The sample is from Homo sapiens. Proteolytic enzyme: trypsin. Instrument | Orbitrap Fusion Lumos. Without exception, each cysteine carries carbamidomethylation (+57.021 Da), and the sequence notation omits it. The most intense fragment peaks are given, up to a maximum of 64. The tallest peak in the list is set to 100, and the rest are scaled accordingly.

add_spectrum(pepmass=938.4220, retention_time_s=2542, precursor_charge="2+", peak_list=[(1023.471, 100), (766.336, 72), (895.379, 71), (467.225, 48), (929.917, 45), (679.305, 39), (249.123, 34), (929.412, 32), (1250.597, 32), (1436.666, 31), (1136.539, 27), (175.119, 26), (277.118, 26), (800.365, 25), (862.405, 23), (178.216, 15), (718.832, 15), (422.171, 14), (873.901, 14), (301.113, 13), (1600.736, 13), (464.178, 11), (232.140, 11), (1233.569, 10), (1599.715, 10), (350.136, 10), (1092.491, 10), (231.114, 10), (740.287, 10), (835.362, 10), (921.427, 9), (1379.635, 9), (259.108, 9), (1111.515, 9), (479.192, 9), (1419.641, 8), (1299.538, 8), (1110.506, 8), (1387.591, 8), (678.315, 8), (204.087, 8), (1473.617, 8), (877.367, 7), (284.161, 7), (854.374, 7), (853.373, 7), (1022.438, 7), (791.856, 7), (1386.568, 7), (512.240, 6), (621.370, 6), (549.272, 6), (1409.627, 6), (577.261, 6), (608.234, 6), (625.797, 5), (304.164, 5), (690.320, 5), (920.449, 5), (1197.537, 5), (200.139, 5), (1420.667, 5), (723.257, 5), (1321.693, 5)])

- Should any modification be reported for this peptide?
  No.

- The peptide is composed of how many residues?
  Peptide length = 15 residues.

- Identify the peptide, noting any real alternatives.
  EFYGENIKESPDYER, probability 99%

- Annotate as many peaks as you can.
  - y8, 1023.471
- y6, 766.336
- y7, 895.379
- y3, 467.225
- prec-NH3 2+, 929.917
- y5, 679.305
- a2, 249.123
- prec-H2O 2+, 929.412
- y10, 1250.597
- y12, 1436.666
- y1, 175.119
- b2, 277.118
- y13 2+, 800.365
- y12 2+, 718.832
- b3-H2O, 422.171
- y14 2+, 873.901
- int. GEN, 301.113
- int. YGEN, 464.178
- y10-NH3, 1233.569
- y13, 1599.715
- int. YGE, 350.136
- b9-H2O, 1092.491
- b6, 740.287
- b7-H2O, 835.362
- y11, 1379.635
- b2-H2O, 259.108
- b9 isotope, 1111.515
- b4-H2O, 479.192
- y12-NH3, 1419.641
- b9, 1110.506
- y7-H2O, 877.367
- b7 isotope, 854.374
- b7, 853.373
- y13-NH3 2+, 791.856
- y8 2+, 512.240
- b12, 1409.627
- b5-H2O, 608.234
- y10 2+, 625.797
- y2, 304.164
- y11 2+, 690.320
- b10, 1197.537
- b6-NH3, 723.257

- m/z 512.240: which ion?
  Peak at m/z 512.240, assigned y8 2+: the last 8 residues (KESPDYER), charge 2+.